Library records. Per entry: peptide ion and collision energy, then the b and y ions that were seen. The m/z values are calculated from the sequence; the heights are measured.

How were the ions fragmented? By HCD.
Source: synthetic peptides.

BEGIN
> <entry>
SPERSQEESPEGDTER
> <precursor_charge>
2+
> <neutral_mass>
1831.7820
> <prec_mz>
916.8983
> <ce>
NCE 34
#m/z	Rel. Int.	assignment
175.119	54	y1
185.092	9	b2
304.162	3	y2
314.135	8	b3
405.209	100	y3
470.236	14	b4
520.236	4	y4
557.268	5	b5
577.258	41	y5
685.326	4	b6
760.335	39	y13 2+
803.353	28	y7
814.369	15	b7
824.856	7	y14 2+
873.382	9	y15 2+
890.385	45	y8
943.412	30	b8
1019.428	23	y9
1030.444	23	b9
1148.470	13	y10
1256.539	28	b11
1276.529	10	y11
1313.560	4	b12
1363.561	25	y12
1428.587	55	b13
1529.635	3	b14
1658.678	11	b15
END

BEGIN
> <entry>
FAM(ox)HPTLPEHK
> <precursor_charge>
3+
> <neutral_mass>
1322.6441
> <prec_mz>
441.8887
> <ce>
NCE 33
#m/z	Rel. Int.	assignment
147.113	36	y1
219.113	16	b2
255.637	9	y4 2+
284.172	51	y2
312.179	7	y5 2+
351.157	10	b6 2+
366.148	10	b3
411.229	24	y7 2+
413.214	7	y3
479.759	28	y8 2+
503.207	11	b4
510.267	100	y4
553.277	9	y9 2+
588.795	32	y10 2+
623.351	17	y5
701.308	8	b6
724.399	16	y6
814.392	5	b7
821.452	85	y7
958.510	6	y8
END

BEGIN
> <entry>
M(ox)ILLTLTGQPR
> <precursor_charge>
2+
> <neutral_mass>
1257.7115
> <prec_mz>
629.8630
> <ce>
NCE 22
#m/z	Rel. Int.	assignment
175.119	1	y1
261.127	70	b2
272.172	37	y2
374.211	100	b3
386.719	1	y7 2+
400.230	9	y3
443.261	1	y8 2+
457.252	41	y4
487.295	38	b4
499.803	3	y9 2+
556.345	1	y10 2+
558.299	51	y5
588.343	21	b5
671.383	42	y6
701.427	10	b6
772.431	84	y7
802.474	9	b7
859.496	2	b8
885.515	64	y8
987.554	9	b9
998.599	55	y9
1084.607	1	b10
1111.683	2	y10
END

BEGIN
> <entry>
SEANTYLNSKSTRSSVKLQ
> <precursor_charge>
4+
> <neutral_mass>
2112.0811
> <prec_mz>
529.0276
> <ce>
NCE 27
#m/z	Rel. Int.	assignment
147.076	11	y1
217.082	59	b2
260.160	4	y2
288.119	7	b3
388.255	1	y3
402.162	1	b4
407.570	1	y11 3+
445.584	3	y12 3+
459.772	1	y8 2+
483.279	7	y13 3+
503.210	1	b5
503.288	5	y9 2+
537.634	16	y14 3+
567.336	2	y10 2+
571.316	28	y15 3+
609.330	35	y16 3+
610.852	6	y11 2+
633.009	100	y17 3+
667.873	15	y12 2+
676.024	4	y18 3+
724.415	16	y13 2+
805.947	13	y14 2+
856.471	10	y15 2+
913.492	1	y16 2+
1005.569	1	y9
END

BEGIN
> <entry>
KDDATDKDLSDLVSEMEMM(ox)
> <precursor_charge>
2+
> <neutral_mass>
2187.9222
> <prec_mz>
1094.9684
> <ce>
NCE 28
#m/z	Rel. Int.	assignment
166.053	53	y1
244.129	12	b2
297.094	100	y2
359.156	16	b3
426.136	18	y3
430.193	5	b4
531.241	9	b5
557.177	35	y4
646.268	32	b6
659.312	6	b12 2+
686.219	8	y5
708.846	10	b13 2+
752.362	7	b14 2+
773.251	43	y6
774.363	18	b7
816.884	17	b15 2+
872.320	10	y7
882.404	27	b16 2+
889.390	21	b8
946.925	91	b17 2+
985.404	6	y8
1002.474	27	b9
1012.445	54	b18 2+
1089.506	13	b10
1187.463	4	y10
1204.533	24	b11
1317.617	13	b12
1416.685	32	b13
END

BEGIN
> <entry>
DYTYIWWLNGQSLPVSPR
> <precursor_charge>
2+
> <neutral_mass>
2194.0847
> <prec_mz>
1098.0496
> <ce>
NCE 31
#m/z	Rel. Int.	assignment
175.119	5	y1
272.172	21	y2
279.098	11	b2
359.204	28	y3
380.145	32	b3
458.272	2	y4
543.209	14	b4
555.325	100	y5
656.293	12	b5
668.409	12	y6
677.367	1	y12 2+
755.441	19	y7
842.372	12	b6
883.500	5	y8
940.521	24	y9
1028.451	5	b7
1054.564	48	y10
1141.535	2	b8
1167.648	46	y11
1353.727	50	y12
1539.807	50	y13
1652.891	8	y14
1815.954	1	y15
END

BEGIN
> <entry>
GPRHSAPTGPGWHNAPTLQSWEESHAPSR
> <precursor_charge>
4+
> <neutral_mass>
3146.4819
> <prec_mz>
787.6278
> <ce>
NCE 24
#m/z	Rel. Int.	assignment
175.119	3	y1
284.154	3	y5 2+
311.183	2	b3
327.670	5	y6 2+
359.204	14	y3
392.191	2	y7 2+
402.709	2	b8 2+
430.241	11	y4
431.220	3	b9 2+
508.257	4	b11 2+
549.752	5	y9 2+
567.300	7	y5
593.268	4	y10 2+
601.297	6	b12 2+
606.311	7	b6
612.308	4	b18 3+
649.642	10	y17 3+
654.332	6	y6
654.994	6	b19 3+
657.297	3	y11 2+
669.826	13	b13 2+
684.005	5	b20 3+
711.668	3	y18 3+
726.848	10	b14 2+
762.366	16	b15 2+
763.026	6	y20 3+
782.033	16	y21 3+
783.374	100	y7
789.046	5	b22 3+
804.411	3	b8
812.889	16	y14 2+
832.060	3	b23 3+
848.067	5	y23 3+
848.408	14	y15 2+
861.416	9	b17 2+
861.433	9	b9
900.757	3	y25 3+
905.429	15	y16 2+
906.757	5	b25 3+
912.417	9	y8
917.958	6	b18 2+
930.436	9	b26 3+
973.959	9	y17 2+
981.988	8	b19 2+
1025.504	6	b20 2+
1098.496	3	y9
1118.543	4	b21 2+
1185.528	5	y10
1201.586	3	b12
1291.102	3	b24 2+
END

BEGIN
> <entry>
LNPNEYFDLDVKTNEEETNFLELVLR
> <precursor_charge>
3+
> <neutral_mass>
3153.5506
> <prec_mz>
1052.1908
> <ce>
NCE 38
#m/z	Rel. Int.	assignment
175.119	100	y1
228.134	61	b2
288.203	46	y2
325.187	9	b3
387.271	40	y3
500.355	99	y4
568.273	3	b5
629.398	62	y5
731.336	7	b6
742.482	67	y6
889.551	46	y7
917.981	11	y15 2+
967.515	3	y16 2+
993.431	2	b8
1003.594	44	y8
1076.490	3	b18 2+
1104.641	62	y9
1233.684	46	y10
1362.726	41	y11
1491.769	25	y12
1605.812	30	y13
1706.859	43	y14
1834.954	17	y15
1934.023	4	y16
END

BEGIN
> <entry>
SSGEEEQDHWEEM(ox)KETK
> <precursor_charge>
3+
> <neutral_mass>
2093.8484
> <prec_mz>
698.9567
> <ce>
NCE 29
#m/z	Rel. Int.	assignment
147.113	4	y1
175.071	29	b2
232.093	4	b3
248.160	9	y2
361.135	6	b4
377.203	3	y3
548.753	3	y8 2+
617.282	7	y9 2+
674.796	6	y10 2+
738.825	7	y11 2+
803.346	22	y12 2+
867.867	42	y13 2+
910.419	4	y7
932.389	17	y14 2+
960.899	100	y15 2+
1004.415	10	y16 2+
END

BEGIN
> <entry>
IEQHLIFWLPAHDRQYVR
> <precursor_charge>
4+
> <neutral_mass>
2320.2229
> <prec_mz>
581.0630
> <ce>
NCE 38
#m/z	Rel. Int.	assignment
175.119	18	y1
243.134	2	b2
274.187	2	y2
311.171	3	b5 2+
325.170	2	y7 3+
361.209	6	y5 2+
381.200	6	y9 3+
418.722	2	y6 2+
437.251	2	y3
487.252	9	y7 2+
508.251	11	b4
522.770	10	y8 2+
534.281	1	b13 3+
534.287	1	b8 2+
565.309	3	y4
571.297	100	y9 2+
621.336	18	b5
627.839	15	y10 2+
720.878	15	y11 2+
734.420	9	b6
794.413	15	y12 2+
836.437	2	y6
850.955	8	y13 2+
881.488	11	b7
907.497	7	y14 2+
973.496	2	y7
1067.567	4	b8
END

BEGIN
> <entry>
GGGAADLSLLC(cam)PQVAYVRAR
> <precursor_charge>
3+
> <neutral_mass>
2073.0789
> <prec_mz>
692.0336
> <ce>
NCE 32
#m/z	Rel. Int.	assignment
115.050	2	b2
172.072	22	b3
175.119	6	y1
243.109	20	b4
246.156	2	y2
314.146	7	b5
429.173	5	b6
530.307	21	y9 2+
542.257	5	b7
610.322	27	y10 2+
629.289	2	b8
666.864	41	y11 2+
723.406	31	y12 2+
735.426	4	y6
766.922	100	y13 2+
823.464	58	y14 2+
880.977	64	y15 2+
916.496	53	y16 2+
952.015	2	y17 2+
980.525	2	y18 2+
1059.606	7	y9
1219.636	3	y10
END

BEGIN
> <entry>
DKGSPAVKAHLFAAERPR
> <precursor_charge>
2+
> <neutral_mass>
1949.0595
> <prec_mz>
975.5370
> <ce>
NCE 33
#m/z	Rel. Int.	assignment
175.119	4	y1
244.129	1	b2
272.172	12	y2
301.151	3	b3
388.183	4	b4
428.273	10	y3
556.273	3	b6
557.315	1	y4
628.353	3	y5
648.370	3	y11 2+
655.341	8	b7
697.904	4	y12 2+
699.390	3	y6
781.949	30	y14 2+
783.436	4	b8
825.465	9	y15 2+
839.955	6	b16 2+
846.458	7	y7
853.976	15	y16 2+
854.473	8	b9
888.481	3	b17 2+
918.024	100	y17 2+
959.542	6	y8
991.532	4	b10
1096.601	9	y9
1104.616	4	b11
1167.638	9	y10
1251.684	1	b12
1295.733	7	y11
1322.722	1	b13
END

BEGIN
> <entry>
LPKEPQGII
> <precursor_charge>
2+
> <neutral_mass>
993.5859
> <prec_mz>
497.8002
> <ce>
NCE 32
#m/z	Rel. Int.	assignment
132.102	36	y1
211.144	8	b2
245.186	9	y2
283.171	1	b5 2+
302.207	1	y3
339.239	6	b3
347.200	3	b6 2+
375.711	30	b7 2+
432.253	10	b8 2+
441.258	35	y8 2+
468.282	19	b4
527.319	22	y5
565.334	2	b5
656.361	3	y6
693.393	12	b6
750.414	100	b7
784.456	17	y7
863.499	24	b8
881.509	31	y8
END

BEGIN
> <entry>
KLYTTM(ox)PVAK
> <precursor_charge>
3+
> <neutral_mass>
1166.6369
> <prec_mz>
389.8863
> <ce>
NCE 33
#m/z	Rel. Int.	assignment
147.113	60	y1
159.113	30	y3 2+
207.639	12	y4 2+
218.150	84	y2
242.186	12	b2
317.218	24	y3
405.250	11	b3
414.271	100	y4
506.297	8	b4
561.307	9	y5
607.345	12	b5
662.354	3	y6
END